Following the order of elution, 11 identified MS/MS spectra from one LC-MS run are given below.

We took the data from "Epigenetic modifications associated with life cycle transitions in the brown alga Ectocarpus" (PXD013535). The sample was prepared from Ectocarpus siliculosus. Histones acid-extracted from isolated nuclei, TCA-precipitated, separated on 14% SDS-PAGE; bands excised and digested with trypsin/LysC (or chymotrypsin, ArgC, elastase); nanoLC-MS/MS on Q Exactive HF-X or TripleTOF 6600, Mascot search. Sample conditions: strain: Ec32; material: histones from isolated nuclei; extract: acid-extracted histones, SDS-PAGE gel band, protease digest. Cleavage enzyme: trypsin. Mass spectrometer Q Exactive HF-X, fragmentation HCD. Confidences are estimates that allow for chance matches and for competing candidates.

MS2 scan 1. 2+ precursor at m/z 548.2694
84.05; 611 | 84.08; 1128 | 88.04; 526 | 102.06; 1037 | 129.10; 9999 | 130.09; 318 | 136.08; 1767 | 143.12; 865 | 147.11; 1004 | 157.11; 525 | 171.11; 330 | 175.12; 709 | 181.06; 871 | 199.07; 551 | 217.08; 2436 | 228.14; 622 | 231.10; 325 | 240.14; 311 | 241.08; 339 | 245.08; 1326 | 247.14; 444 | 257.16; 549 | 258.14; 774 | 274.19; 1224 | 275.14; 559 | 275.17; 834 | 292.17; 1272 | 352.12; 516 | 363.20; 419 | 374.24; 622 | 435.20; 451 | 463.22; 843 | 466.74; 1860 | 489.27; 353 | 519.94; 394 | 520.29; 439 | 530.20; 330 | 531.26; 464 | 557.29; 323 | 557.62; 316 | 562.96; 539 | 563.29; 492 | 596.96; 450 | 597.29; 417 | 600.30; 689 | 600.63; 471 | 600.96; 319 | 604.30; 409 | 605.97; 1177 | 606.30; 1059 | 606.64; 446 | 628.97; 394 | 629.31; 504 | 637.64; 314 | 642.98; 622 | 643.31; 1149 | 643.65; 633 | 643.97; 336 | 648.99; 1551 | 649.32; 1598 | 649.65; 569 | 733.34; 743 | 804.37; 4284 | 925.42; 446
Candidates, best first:
#1 YKAEDDVQK (near certain, 99%)
Fragment assignments:
84.05 → immonium E-H2O
84.08 → immonium K-NH3
88.04 → immonium D
102.06 → immonium E
129.10 → y1-H2O
130.09 → y1-NH3
136.08 → immonium Y
147.11 → y1
257.16 → y2-H2O
258.14 → y2-NH3
275.14 → b2-NH3
275.17 → y2
292.17 → b2
363.20 → b3
374.24 → y3
466.74 → y8++
489.27 → y4
604.30 → y5
733.34 → y6
804.37 → y7

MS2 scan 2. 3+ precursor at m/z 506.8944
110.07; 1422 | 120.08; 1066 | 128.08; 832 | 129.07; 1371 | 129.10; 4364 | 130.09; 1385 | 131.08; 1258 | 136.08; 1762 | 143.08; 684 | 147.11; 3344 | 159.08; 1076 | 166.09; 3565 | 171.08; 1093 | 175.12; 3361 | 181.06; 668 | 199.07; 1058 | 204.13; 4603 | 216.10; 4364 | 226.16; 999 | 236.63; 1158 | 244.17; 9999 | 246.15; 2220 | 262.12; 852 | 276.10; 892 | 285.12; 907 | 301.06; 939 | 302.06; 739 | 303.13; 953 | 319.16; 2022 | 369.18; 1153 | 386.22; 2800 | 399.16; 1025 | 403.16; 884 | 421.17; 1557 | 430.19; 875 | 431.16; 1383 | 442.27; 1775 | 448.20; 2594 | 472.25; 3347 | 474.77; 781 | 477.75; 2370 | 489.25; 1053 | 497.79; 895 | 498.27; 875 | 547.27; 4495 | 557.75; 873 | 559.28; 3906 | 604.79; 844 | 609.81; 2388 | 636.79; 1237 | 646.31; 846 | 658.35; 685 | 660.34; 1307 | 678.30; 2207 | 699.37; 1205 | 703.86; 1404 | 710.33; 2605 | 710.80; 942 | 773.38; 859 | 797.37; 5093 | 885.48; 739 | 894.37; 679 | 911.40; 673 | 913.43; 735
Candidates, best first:
#1 VM[+15.9949]GTHGM[+15.9949]DVSPEAR (near certain, 99%)
Fragment assignments:
110.07 → immonium H
175.12 → y1
236.63 → y4++
246.15 → y2
431.16 → b8++
472.25 → y4
557.75 → y10++
559.28 → y5
604.79 → y12-CH4SO++
636.79 → y12++
658.35 → y6
773.38 → y7

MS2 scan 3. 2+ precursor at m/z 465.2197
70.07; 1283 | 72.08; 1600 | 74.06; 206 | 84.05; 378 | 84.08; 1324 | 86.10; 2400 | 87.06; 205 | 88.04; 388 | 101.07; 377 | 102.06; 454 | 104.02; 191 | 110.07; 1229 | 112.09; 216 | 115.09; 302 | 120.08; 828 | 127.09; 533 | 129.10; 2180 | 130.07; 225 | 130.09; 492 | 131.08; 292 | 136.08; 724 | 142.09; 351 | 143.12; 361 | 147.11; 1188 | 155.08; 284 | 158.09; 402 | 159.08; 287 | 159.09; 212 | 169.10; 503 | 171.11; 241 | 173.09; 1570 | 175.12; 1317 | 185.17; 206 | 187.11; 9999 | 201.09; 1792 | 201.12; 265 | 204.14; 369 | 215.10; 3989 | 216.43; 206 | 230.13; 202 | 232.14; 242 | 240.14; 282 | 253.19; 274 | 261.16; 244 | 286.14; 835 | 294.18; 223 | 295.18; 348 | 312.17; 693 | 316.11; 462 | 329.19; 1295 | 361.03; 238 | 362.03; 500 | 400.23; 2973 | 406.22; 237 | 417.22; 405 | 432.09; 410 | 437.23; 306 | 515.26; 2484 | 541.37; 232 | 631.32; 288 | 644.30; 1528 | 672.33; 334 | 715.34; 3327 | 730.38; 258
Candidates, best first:
#1 DVAEDAPGR (near certain, 99%)
Fragment assignments:
70.07 → immonium P
72.08 → immonium V
84.05 → immonium E-H2O
88.04 → a1
102.06 → immonium E
112.09 → immonium R-NH3
127.09 → internal-PG-CO
143.12 → internal-VA-CO
155.08 → internal-PG
158.09 → y1-NH3
169.10 → internal-AP
171.11 → internal-VA
173.09 → internal-AE-CO
175.12 → y1
187.11 → a2
201.09 → internal-AE
215.10 → b2
232.14 → y2
286.14 → b3
312.17 → y3-NH3
316.11 → internal-AED
329.19 → y3
400.23 → y4
515.26 → y5
644.30 → y6
715.34 → y7

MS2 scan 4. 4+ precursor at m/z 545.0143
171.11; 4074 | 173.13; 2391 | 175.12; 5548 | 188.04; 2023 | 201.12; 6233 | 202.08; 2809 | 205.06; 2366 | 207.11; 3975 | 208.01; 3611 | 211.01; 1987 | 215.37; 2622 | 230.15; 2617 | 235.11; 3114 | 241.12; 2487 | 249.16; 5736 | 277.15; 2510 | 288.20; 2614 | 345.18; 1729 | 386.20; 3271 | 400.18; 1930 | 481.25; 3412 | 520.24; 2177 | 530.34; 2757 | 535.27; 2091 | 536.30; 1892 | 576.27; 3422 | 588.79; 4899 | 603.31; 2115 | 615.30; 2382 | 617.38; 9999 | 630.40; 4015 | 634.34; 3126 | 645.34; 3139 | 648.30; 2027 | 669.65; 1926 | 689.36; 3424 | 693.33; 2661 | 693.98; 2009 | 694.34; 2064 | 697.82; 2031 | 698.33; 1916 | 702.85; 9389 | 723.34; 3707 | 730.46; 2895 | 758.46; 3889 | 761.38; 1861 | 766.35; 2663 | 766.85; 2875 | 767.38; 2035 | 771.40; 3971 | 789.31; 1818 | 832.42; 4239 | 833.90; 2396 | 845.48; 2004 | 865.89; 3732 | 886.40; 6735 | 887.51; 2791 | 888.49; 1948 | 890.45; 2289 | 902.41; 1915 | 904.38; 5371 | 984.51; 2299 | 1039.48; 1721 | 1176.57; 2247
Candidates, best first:
#1 VAYLAQHAFHHIEDHM[+15.9949]NK (very likely, 90%)
Fragment assignments:
171.11 → b2
481.25 → y4-CH4SO
520.24 → y8++
615.30 → y15+++
669.65 → y16+++
693.33 → y17+++
697.82 → y11++
766.35 → y12++
766.85 → y12++ iso1
789.31 → y6
833.90 → y14-CH4SO++
865.89 → y14++
902.41 → y7
1039.48 → y8
Likely interfering peptide: TKDLSDEDISNLRK/3 at m/z 545.28, with b2 230.15, b3 345.18, y4 530.34, y5 617.38, y6 730.46, b8 904.38

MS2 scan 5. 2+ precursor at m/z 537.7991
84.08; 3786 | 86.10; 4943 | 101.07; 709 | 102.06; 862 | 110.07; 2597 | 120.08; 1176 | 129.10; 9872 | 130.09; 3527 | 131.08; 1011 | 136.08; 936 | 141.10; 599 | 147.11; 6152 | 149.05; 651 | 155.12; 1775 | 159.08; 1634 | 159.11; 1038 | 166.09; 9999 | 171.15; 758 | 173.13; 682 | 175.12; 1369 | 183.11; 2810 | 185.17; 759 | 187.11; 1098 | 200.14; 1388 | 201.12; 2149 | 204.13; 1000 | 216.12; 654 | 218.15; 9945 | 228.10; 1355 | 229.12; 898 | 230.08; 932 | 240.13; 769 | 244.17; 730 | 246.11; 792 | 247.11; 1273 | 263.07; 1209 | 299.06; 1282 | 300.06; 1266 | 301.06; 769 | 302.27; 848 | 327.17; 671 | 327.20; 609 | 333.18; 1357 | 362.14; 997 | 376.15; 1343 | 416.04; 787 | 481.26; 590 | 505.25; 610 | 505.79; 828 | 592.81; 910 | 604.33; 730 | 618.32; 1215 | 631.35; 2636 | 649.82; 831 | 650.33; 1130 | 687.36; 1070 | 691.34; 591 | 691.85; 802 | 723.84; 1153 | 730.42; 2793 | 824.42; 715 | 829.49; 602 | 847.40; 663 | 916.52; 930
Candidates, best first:
#1 SASVVNAVTAR (very likely, 90%)
Fragment assignments:
131.08 → a2
159.08 → b2
175.12 → y1
228.10 → b3-H2O
246.11 → b3
327.17 → b4-H2O
631.35 → y6
730.42 → y7
829.49 → y8
916.52 → y9

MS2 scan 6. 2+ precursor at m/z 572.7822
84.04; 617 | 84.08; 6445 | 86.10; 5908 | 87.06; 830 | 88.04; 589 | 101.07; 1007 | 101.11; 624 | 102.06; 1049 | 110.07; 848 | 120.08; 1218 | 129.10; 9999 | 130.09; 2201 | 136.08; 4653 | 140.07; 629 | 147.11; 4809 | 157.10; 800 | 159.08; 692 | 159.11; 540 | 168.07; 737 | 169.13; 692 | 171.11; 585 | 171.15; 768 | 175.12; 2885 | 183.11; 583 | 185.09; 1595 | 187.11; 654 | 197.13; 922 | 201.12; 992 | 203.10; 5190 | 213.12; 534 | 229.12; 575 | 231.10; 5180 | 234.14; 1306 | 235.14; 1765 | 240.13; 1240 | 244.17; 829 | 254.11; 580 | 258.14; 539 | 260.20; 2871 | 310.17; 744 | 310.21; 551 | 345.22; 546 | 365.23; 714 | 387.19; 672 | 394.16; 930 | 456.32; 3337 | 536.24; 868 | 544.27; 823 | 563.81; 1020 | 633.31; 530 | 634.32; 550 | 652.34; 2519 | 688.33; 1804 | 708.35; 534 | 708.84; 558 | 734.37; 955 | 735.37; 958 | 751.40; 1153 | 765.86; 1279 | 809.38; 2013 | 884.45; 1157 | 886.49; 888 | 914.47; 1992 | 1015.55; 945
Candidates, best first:
#1 TEYVSTMVSK (near certain, 99%)
Fragment assignments:
84.04 → immonium E-H2O
84.08 → immonium K-NH3
101.11 → immonium K
102.06 → immonium E
129.10 → y1-H2O
130.09 → y1-NH3
136.08 → immonium Y
147.11 → y1
203.10 → a2
231.10 → b2
234.14 → y2
394.16 → b3
634.32 → y6-H2O
652.34 → y6
734.37 → y7-NH3
751.40 → y7
914.47 → y8

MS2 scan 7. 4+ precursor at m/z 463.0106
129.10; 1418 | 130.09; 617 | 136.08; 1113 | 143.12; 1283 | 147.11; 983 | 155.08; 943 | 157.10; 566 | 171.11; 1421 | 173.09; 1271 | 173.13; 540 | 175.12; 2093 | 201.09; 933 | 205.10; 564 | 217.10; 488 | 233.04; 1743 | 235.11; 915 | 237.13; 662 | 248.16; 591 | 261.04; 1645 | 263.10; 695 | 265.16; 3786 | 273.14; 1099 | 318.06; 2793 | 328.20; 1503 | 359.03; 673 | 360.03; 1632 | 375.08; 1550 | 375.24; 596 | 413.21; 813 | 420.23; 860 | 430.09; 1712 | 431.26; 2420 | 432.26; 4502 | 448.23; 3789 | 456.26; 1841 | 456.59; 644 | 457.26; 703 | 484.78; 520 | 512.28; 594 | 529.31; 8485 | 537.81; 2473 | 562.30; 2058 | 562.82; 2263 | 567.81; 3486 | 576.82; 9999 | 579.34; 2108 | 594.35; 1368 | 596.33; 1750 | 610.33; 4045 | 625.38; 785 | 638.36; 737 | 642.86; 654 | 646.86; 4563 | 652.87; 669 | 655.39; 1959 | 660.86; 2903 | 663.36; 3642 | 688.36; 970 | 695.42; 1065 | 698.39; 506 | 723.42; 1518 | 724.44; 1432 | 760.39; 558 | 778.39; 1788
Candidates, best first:
#1 RGSFPLGPRPSPAPGSLR (near certain, 99%)
Fragment assignments:
175.12 → y1
265.16 → y5++
273.14 → b5++
375.24 → y3
420.23 → a4
432.26 → y4
448.23 → b4
484.78 → b9++
512.28 → y5-NH3
529.31 → y5
576.82 → b11++
596.33 → y12++
652.87 → y13++
660.86 → b13++

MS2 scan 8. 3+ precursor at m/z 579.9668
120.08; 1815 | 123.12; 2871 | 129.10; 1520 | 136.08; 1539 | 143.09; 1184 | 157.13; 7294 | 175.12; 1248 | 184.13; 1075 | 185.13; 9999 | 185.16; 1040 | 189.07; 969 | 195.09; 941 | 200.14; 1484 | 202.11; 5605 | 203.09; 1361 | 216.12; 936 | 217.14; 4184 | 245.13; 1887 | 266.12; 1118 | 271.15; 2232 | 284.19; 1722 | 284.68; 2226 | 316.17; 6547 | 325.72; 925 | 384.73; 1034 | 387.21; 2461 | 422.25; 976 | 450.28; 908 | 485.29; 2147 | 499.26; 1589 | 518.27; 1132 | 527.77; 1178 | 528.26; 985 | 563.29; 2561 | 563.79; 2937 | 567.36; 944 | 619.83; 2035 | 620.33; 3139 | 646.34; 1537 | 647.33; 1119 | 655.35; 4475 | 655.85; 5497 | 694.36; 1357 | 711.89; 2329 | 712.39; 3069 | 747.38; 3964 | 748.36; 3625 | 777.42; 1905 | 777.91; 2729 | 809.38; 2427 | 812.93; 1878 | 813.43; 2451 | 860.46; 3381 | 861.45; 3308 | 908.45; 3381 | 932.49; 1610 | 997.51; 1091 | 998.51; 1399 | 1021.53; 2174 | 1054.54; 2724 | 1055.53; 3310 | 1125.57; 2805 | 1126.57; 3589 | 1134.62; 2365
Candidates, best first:
#1 MGSNTILIVDEDFRK (very likely, 90%)
Fragment assignments:
120.08 → immonium F
129.10 → y1-H2O
189.07 → b2
450.28 → y3
694.36 → y5
809.38 → y6
908.45 → y7
1021.53 → y8
1134.62 → y9
Likely interfering peptide: IAMLAIAGHLTQQNTR/3 at m/z 579.99, with y1 175.12, b2 185.13, b3 316.17, y4 518.27, y6 747.38, y7 860.46, y9 1054.54, y10 1125.57

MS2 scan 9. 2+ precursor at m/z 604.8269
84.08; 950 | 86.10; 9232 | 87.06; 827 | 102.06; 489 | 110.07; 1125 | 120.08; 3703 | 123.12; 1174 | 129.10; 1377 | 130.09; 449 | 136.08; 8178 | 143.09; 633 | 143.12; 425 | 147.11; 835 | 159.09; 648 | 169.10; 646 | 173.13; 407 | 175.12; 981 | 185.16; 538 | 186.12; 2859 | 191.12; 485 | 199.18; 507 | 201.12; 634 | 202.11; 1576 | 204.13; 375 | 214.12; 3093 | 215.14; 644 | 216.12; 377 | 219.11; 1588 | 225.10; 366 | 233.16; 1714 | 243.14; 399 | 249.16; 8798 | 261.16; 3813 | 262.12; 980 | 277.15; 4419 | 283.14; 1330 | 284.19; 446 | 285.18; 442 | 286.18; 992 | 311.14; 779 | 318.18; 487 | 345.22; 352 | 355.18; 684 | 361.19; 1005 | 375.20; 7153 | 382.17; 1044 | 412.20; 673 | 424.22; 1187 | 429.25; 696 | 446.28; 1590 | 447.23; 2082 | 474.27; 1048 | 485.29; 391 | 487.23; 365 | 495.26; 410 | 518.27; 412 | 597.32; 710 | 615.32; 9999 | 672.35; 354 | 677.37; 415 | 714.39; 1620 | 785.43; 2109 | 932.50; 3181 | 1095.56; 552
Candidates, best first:
#1 IYFAVPAWGGK (near certain, 99%)
Fragment assignments:
84.08 → immonium K-NH3
86.10 → immonium L/I
120.08 → immonium F
129.10 → y1-H2O
130.09 → y1-NH3
136.08 → immonium Y
147.11 → y1
159.09 → immonium W
169.10 → internal-PA
186.12 → y2-H2O
191.12 → internal-FA-CO
204.13 → y2
219.11 → internal-FA
249.16 → a2
261.16 → y3
277.15 → b2
283.14 → internal-YF-CO
311.14 → internal-YF
318.18 → internal-FAV
355.18 → internal-PAW
382.17 → internal-YFA
412.20 → internal-PAWG
424.22 → b3
447.23 → y4
495.26 → b4
518.27 → y5
615.32 → y6
714.39 → y7
785.43 → y8
932.50 → y9
1095.56 → y10

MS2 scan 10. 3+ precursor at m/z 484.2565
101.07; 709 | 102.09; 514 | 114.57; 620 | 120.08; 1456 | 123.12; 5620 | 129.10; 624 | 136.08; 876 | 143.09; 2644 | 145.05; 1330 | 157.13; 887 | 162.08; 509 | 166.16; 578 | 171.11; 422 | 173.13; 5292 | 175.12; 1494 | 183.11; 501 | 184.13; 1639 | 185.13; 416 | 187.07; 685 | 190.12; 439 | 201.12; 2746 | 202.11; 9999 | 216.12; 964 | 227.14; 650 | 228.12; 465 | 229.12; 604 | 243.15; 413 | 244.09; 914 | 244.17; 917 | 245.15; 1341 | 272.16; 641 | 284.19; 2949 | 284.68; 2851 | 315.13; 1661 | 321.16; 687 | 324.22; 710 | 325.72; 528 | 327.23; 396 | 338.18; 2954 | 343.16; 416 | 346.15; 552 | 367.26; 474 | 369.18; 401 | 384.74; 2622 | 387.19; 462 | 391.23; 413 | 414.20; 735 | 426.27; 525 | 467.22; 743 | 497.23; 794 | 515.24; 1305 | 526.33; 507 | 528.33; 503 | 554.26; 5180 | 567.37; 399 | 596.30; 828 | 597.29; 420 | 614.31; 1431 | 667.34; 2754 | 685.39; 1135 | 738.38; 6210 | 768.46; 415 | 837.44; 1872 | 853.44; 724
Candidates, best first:
#1 SLADQVVALSEYR (near certain, 99%)
Fragment assignments:
101.07 → immonium Q
136.08 → immonium Y
157.13 → internal-LA-CO
171.11 → internal-VA
173.13 → a2
175.12 → y1
183.11 → b2-H2O
185.13 → internal-LA
187.07 → internal-AD
201.12 → b2
244.09 → internal-DQ
244.17 → a3
272.16 → b3
315.13 → internal-ADQ
321.16 → y2-NH3
338.18 → y2
343.16 → internal-DQV
369.18 → b4-H2O
387.19 → b4
414.20 → internal-ADQV
467.22 → y3
497.23 → b5-H2O
515.24 → b5
554.26 → y4
596.30 → b6-H2O
597.29 → b6-NH3
614.31 → b6
667.34 → y5
738.38 → y6
837.44 → y7

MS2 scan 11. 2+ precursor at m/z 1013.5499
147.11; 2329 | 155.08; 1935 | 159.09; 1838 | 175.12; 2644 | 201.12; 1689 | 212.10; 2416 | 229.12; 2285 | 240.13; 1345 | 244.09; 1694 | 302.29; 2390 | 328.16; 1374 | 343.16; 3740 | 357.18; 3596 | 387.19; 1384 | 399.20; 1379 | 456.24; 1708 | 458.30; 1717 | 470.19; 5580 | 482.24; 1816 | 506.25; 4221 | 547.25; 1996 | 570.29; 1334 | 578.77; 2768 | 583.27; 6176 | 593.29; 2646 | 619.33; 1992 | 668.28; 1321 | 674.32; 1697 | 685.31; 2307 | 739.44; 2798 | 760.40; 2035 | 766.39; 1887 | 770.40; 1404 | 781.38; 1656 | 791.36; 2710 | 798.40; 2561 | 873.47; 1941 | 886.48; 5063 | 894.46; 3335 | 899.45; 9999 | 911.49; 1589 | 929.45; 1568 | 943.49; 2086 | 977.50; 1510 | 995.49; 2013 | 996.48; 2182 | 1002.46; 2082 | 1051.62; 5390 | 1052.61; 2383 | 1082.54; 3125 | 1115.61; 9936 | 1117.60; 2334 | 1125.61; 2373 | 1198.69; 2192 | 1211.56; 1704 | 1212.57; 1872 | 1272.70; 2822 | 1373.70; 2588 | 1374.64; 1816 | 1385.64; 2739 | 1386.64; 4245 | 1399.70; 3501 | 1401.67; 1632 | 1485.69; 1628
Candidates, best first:
#1 IDQVNDLIPLLEAM[+15.9949]VQAK (very likely, 90%)
Fragment assignments:
147.11 → y1
201.12 → a2
229.12 → b2
343.16 → internal-DQV
357.18 → b3
456.24 → b4
570.29 → b5
668.28 → b6-NH3
685.31 → b6
770.40 → a7
781.38 → b7-NH3
798.40 → b7
894.46 → b8-NH3
911.49 → b8
1051.62 → y10-CH4SO
1115.61 → y10